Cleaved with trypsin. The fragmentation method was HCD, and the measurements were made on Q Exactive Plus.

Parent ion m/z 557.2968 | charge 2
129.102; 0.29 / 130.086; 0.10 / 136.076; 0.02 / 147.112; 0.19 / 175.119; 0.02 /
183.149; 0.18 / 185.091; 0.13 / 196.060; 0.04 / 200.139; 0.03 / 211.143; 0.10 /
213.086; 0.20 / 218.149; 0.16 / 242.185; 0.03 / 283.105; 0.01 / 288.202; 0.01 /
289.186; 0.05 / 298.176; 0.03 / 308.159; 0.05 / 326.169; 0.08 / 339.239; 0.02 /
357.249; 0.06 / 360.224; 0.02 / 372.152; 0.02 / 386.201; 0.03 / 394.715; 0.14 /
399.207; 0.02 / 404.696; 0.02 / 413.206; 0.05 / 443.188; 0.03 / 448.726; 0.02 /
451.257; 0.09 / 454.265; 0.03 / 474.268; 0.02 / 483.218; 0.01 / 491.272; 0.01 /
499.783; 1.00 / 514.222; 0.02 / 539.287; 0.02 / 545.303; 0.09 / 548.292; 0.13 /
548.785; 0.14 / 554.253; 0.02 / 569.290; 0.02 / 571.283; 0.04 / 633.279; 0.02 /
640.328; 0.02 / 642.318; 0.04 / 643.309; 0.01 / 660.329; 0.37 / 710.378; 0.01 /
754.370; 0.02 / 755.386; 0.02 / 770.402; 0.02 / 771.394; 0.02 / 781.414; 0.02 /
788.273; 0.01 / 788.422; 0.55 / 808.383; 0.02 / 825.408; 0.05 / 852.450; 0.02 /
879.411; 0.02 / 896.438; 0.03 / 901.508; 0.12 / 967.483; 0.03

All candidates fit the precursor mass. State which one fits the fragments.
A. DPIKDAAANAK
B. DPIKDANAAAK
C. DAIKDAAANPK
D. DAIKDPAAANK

B
Matched ions (b and y): 18 for A, 23 for B, 3 for C and 5 for D.

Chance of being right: 0.99
Fragment annotation: y1-H2O at 129.102 | y1-NH3 at 130.086 | y1 at 147.112 | internal-PI-CO at 183.149 | a2 at 185.091 | y2-H2O at 200.139 | internal-PI at 211.143 | b2 at 213.086 | y2 at 218.149 | internal-IK at 242.185 | y3 at 289.186 | a3 at 298.176 | b3-H2O at 308.159 | b3 at 326.169 | internal-PIK at 339.239 | y4 at 360.224 | internal-DANA at 372.152 | y8-NH3^2+ at 386.201 | y8^2+ at 394.715 | b8-NH3^2+ at 404.696 | b8^2+ at 413.206 | b9^2+ at 448.726 | y9^2+ at 451.257 | b4 at 454.265 | y5 at 474.268 | y10-NH3^2+ at 491.272 | y10^2+ at 499.783 | y6 at 545.303 | precursor-H2O^2+ at 548.292 | precursor-NH3^2+ at 548.785 | b5 at 569.290 | b6 at 640.328 | y7-H2O at 642.318 | y7 at 660.329 | b7 at 754.370 | y8-NH3 at 771.394 | y8 at 788.422 | b8-NH3 at 808.383 | b8 at 825.408 | b9-NH3 at 879.411 | b9 at 896.438 | y9 at 901.508 | b10 at 967.483